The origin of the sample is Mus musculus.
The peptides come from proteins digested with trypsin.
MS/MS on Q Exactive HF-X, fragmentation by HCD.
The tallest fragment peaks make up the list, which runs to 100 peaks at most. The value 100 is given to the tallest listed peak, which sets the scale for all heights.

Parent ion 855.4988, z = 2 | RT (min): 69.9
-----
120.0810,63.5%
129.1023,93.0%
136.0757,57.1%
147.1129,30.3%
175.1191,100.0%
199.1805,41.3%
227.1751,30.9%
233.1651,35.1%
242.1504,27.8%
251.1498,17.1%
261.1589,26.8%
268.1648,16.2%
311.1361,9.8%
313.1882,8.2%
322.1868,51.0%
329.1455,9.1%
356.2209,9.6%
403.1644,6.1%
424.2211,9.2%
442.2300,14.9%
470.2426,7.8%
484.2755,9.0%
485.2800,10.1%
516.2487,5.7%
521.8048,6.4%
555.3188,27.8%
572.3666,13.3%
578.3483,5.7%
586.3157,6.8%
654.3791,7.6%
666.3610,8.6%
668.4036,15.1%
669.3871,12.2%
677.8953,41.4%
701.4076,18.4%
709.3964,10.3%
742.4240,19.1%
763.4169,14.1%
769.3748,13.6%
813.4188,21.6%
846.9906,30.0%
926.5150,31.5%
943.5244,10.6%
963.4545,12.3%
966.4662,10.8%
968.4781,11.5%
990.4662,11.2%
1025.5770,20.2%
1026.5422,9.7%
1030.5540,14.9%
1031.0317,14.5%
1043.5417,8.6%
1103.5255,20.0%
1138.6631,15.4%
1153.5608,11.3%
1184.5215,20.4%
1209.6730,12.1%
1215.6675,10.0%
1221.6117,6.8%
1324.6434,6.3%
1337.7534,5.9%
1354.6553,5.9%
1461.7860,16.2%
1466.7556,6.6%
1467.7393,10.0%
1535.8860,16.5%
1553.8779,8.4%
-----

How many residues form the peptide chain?
The peptide has 14 residues.

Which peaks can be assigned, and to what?
175.1191 (y(1)), 199.1805 (a(2)), 227.1751 (b(2)), 311.1361 (internal-EQA-H2O), 313.1882 (internal-QAL), 329.1455 (internal-EQA), 356.2209 (b(3)), 442.2300 (internal-LEQA), 484.2755 (b(4)), 521.8048 (y(8)++), 555.3188 (b(5)), 572.3666 (y(4)), 578.3483 (y(9)++), 668.4036 (b(6)), 669.3871 (y(11)-NH3++), 677.8953 (y(11)++), 701.4076 (y(5)), 742.4240 (y(12)++), 813.4188 (y(6)-NH3), 846.9906 (prec-NH3++), 926.5150 (y(7)-NH3), 943.5244 (y(7)), 1025.5770 (y(8)-NH3), 1138.6631 (y(9)-NH3), 1209.6730 (y(10)-NH3), 1337.7534 (y(11)-NH3), 1535.8860 (b(13))

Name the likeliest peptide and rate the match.
LLEQALVIEEQLRR
P(correct): 99%
Not ruled out: none close

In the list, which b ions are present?
b2, b3, b4, b5, b6 and b13.

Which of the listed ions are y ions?
y1, y4, y5, y7, y8, y9, y11 and y12.

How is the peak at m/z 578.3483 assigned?
m/z 578.3483 is y(9)++: the last 9 residues (LVIEEQLRR), charge 2+.